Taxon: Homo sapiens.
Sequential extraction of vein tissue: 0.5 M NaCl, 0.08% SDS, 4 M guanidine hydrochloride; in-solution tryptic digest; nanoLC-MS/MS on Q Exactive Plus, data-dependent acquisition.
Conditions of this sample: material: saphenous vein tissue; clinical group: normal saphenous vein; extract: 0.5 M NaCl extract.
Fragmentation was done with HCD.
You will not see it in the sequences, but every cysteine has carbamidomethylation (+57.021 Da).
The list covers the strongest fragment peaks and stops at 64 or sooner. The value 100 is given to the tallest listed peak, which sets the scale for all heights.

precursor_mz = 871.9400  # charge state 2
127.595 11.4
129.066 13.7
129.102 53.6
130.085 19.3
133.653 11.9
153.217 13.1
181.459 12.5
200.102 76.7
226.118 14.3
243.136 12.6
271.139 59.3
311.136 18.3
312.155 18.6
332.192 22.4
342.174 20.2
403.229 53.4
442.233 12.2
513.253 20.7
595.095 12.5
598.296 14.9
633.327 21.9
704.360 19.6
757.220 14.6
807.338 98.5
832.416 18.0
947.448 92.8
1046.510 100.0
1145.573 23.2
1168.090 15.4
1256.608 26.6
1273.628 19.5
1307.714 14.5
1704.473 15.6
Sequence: AGAAAQQVVDQATEAGQK [near certain]
Modifications: none; Elemental formula: C71H119N23O28; Mass error: +3.4 ppm; Explained intensity: 67%; Protein: Adipogenesis regulatory factor (ADIRF, Q15847); Protein's organism: Homo sapiens; Order taken from the database: A1-G2, T13-E14, G16-K18
Ion assignments: 1046.510 (y10), 947.448 (y9), 200.102 (b3), 271.139 (b4), 129.102 (y1-H2O), 403.229 (y4), 1256.608 (y12-NH3), 1145.573 (y11), 332.192 (y3), 633.327 (y6), 342.174 (b5), 704.360 (y7), 1273.628 (y12), 130.085 (y1-NH3), 832.416 (y8), 598.296 (b7), 129.066 (b2)